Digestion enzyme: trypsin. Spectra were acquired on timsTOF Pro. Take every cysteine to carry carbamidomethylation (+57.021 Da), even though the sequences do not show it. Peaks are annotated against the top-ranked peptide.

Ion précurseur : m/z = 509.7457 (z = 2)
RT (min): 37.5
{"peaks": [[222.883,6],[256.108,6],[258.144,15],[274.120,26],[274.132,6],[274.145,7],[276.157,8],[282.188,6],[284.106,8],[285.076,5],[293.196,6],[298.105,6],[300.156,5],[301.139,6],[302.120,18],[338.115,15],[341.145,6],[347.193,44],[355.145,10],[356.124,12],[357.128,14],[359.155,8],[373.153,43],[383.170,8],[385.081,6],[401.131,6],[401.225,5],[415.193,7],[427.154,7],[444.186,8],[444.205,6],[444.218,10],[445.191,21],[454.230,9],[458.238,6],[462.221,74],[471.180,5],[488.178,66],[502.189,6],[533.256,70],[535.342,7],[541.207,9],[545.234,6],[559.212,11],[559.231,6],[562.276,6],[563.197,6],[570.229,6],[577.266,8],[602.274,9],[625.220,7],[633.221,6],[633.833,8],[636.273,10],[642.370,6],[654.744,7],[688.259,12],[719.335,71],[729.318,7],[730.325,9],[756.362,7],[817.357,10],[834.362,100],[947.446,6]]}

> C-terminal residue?
Lysine (K)

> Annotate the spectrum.
mz,ion
258.144,y2-H2O
276.157,y2
300.156,b3
347.193,y3
373.153,int. DWA
444.186,int. WADA
444.205,y4-H2O
445.191,y4-NH3
462.221,y4
488.178,int. DWAD
533.256,y5
719.335,y6
834.362,y7
947.446,y8

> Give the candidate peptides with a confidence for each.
{"ALDWADAEK": "99%"}

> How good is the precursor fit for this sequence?
The calculated value is m/z 509.7456, and the resulting error is +0.1 ppm.

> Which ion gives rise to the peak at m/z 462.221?
The signal at m/z 462.221 is annotated y4: the last 4 residues (DAEK), charge 1+.

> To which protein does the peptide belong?
Ladderlectin-like (LOC116054429, A0A8C9YMF4, Sander lucioperca), residues 75 to 83.